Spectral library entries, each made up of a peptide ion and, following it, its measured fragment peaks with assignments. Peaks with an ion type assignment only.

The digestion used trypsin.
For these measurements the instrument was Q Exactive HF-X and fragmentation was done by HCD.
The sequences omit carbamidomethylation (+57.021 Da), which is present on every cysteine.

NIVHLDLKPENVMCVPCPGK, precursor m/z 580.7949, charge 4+
mz: 186.123, int: 9 = y2-H2O+
mz: 200.138, int: 26 = a2+
mz: 204.134, int: 13 = y2+
mz: 228.133, int: 23 = b2+
mz: 279.639, int: 19 = y5++
mz: 301.186, int: 100 = y3+
mz: 341.144, int: 16 = int(PEN)
mz: 440.211, int: 13 = int(PENV)
mz: 461.214, int: 13 = y4+
mz: 558.268, int: 96 = y5+
mz: 577.341, int: 14 = b5+
mz: 628.835, int: 15 = b11-NH3++
mz: 637.346, int: 9 = b11++
mz: 640.309, int: 8 = y6-NH3+
mz: 678.363, int: 9 = b12-NH3++
mz: 686.878, int: 19 = b12++
mz: 692.363, int: 13 = b6+
mz: 805.453, int: 11 = b7+
mz: 817.367, int: 19 = y7+
P(correct): 0.99

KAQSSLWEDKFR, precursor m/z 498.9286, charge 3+
mz: 120.081, int: 96 = imm F
mz: 158.092, int: 15 = y1-NH3+
mz: 159.091, int: 100 = imm W
mz: 175.119, int: 98 = y1+
mz: 183.112, int: 25 = b2-NH3+
mz: 200.139, int: 39 = b2+
mz: 322.187, int: 16 = y2+
mz: 450.281, int: 21 = y3+
mz: 493.252, int: 16 = parent-NH3+++
mz: 565.308, int: 40 = y4+
mz: 615.342, int: 24 = b6+
mz: 639.324, int: 19 = y10-H2O++
mz: 683.843, int: 24 = y11++
mz: 694.356, int: 46 = y5+
mz: 880.429, int: 39 = y6+
P(correct): 0.99

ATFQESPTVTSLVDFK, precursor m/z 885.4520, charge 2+
mz: 129.102, int: 44 = y1-H2O+
mz: 130.086, int: 9 = y1-NH3+
mz: 145.097, int: 8 = a2+
mz: 147.113, int: 34 = y1+
mz: 173.092, int: 13 = b2+
mz: 294.181, int: 20 = y2+
mz: 302.149, int: 30 = b3-H2O+
mz: 327.128, int: 8 = int(QES-H2O)
mz: 345.141, int: 10 = int(QES)
mz: 405.176, int: 14 = int(FQE)
mz: 409.208, int: 20 = y3+
mz: 448.221, int: 12 = b4+
mz: 508.274, int: 19 = y4+
mz: 621.353, int: 13 = y5+
mz: 708.383, int: 22 = y6+
mz: 716.864, int: 17 = y13-H2O++
mz: 809.439, int: 33 = y7+
mz: 1106.610, int: 100 = y10+
mz: 1193.645, int: 60 = y11+
mz: 1305.642, int: 9 = y12-NH3+
mz: 1322.672, int: 39 = y12+
P(correct): 0.99

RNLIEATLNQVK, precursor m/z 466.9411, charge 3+
mz: 101.071, int: 10 = imm Q
mz: 102.055, int: 22 = imm E
mz: 129.102, int: 35 = y1-H2O+
mz: 130.086, int: 19 = y1-NH3+
mz: 147.113, int: 35 = y1+
mz: 173.092, int: 8 = int(AT)
mz: 187.144, int: 18 = int(TL-CO)
mz: 197.129, int: 11 = int(TL-H2O)
mz: 199.180, int: 36 = int(LI-CO)
mz: 215.138, int: 7 = int(TL)
mz: 227.176, int: 25 = int(LI)
mz: 228.135, int: 6 = int(NL)
mz: 243.108, int: 14 = int(NQ)
mz: 246.180, int: 7 = y2+
mz: 271.150, int: 18 = b2+
mz: 356.239, int: 30 = a3+
mz: 384.234, int: 100 = b3+
mz: 469.323, int: 15 = a4+
mz: 471.253, int: 8 = y4-NH3+
mz: 488.281, int: 36 = y4+
mz: 497.318, int: 43 = b4+
mz: 598.363, int: 8 = a5+
mz: 601.364, int: 27 = y5+
mz: 609.335, int: 20 = b5-NH3+
mz: 626.360, int: 44 = b5+
mz: 669.407, int: 6 = a6+
mz: 697.397, int: 18 = b6+
mz: 702.414, int: 20 = y6+
mz: 773.448, int: 16 = y7+
mz: 780.432, int: 9 = b7-H2O+
mz: 884.483, int: 11 = y8-H2O+
mz: 902.489, int: 10 = y8+
P(correct): 0.99

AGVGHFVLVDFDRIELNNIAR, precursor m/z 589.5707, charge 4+
mz: 175.119, int: 21 = y1+
mz: 195.088, int: 7 = int(GH)
mz: 246.156, int: 13 = y2+
mz: 294.155, int: 6 = int(VGH)
mz: 359.239, int: 6 = y3+
mz: 394.217, int: 5 = a5+
mz: 422.213, int: 9 = b5+
mz: 441.222, int: 5 = int(VGHF)
mz: 473.281, int: 11 = y4+
mz: 549.822, int: 16 = y9++
mz: 569.281, int: 18 = b6+
mz: 587.323, int: 10 = y5+
mz: 607.337, int: 11 = y10++
mz: 640.354, int: 10 = a7+
mz: 668.351, int: 43 = b7+
mz: 672.354, int: 8 = y11-NH3++
mz: 680.870, int: 54 = y11++
mz: 700.404, int: 6 = y6+
mz: 729.870, int: 11 = y12-NH3++
mz: 730.371, int: 13 = y12-NH3++ 13C
mz: 738.383, int: 100 = y12++
mz: 753.434, int: 6 = a8+
mz: 781.436, int: 32 = b8+
mz: 787.916, int: 52 = y13++
mz: 828.434, int: 11 = b15++
mz: 844.456, int: 23 = y14++
mz: 885.466, int: 7 = y15-NH3++
mz: 893.993, int: 11 = y15++
mz: 941.985, int: 6 = b17++
mz: 967.535, int: 16 = y16++
mz: 968.028, int: 22 = y16++ 13C
P(correct): 0.99

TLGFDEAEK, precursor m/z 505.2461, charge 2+
mz: 74.060, int: 11 = a1+
mz: 84.045, int: 14 = imm E-H2O
mz: 84.081, int: 27 = imm K-NH3
mz: 86.097, int: 78 = imm L/I
mz: 102.055, int: 8 = imm E
mz: 120.081, int: 48 = imm F
mz: 129.102, int: 39 = y1-H2O+
mz: 130.086, int: 13 = y1-NH3+
mz: 143.118, int: 9 = int(LG-CO)
mz: 147.112, int: 23 = y1+
mz: 171.113, int: 3 = int(LG)
mz: 187.144, int: 100 = a2+
mz: 215.139, int: 17 = b2+
mz: 244.165, int: 4 = a3+
mz: 245.078, int: 3 = int(DE)
mz: 258.145, int: 4 = y2-H2O+
mz: 272.162, int: 4 = b3+
mz: 276.155, int: 5 = y2+
mz: 347.191, int: 6 = y3+
mz: 476.234, int: 7 = y4+
mz: 591.262, int: 3 = y5+
mz: 795.350, int: 36 = y7+
P(correct): 0.99